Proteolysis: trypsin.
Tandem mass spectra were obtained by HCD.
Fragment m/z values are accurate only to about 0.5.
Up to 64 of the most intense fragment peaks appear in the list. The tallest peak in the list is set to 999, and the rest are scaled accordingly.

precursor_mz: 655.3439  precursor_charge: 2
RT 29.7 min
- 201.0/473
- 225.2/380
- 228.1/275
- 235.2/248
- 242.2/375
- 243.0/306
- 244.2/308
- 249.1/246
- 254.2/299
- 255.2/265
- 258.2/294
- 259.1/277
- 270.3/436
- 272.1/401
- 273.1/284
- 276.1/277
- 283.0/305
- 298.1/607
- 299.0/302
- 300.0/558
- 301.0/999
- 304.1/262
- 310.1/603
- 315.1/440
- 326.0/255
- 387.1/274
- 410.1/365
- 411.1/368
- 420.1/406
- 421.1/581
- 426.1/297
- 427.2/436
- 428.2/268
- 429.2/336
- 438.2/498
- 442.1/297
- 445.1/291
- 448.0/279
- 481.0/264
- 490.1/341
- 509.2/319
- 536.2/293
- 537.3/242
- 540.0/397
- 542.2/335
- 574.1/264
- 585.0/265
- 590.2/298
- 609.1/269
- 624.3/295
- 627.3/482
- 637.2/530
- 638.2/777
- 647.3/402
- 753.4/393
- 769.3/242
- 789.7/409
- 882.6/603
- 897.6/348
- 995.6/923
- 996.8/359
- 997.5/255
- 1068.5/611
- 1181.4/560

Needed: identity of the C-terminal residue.
K, lysine.

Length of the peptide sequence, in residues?
Peptide length = 10 residues.

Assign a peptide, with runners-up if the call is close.
KWLEESVQYK
Conf.: 99%

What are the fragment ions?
{"y2": 310.1, "y3": 438.2, "y5": 624.3, "y6": 753.4, "y7": 882.6, "y8": 995.6, "y9": 1181.4, "b2": 315.1, "b6²⁺": 387.1, "y3-H2O": 420.1, "b2-NH3": 298.1, "b3-H2O": 410.1, "y8+i": 996.8}

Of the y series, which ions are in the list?
y2, y3, y5, y6, y7, y8 and y9.

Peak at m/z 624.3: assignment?
At m/z 624.3 the ion is y5, which denotes the last 5 residues (SVQYK), charge 1+.

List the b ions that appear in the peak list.
b2 and b6.

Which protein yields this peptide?
Uncharacterized acyl--CoA ligase YhfT (yhfT, O07619), residues 470 to 479.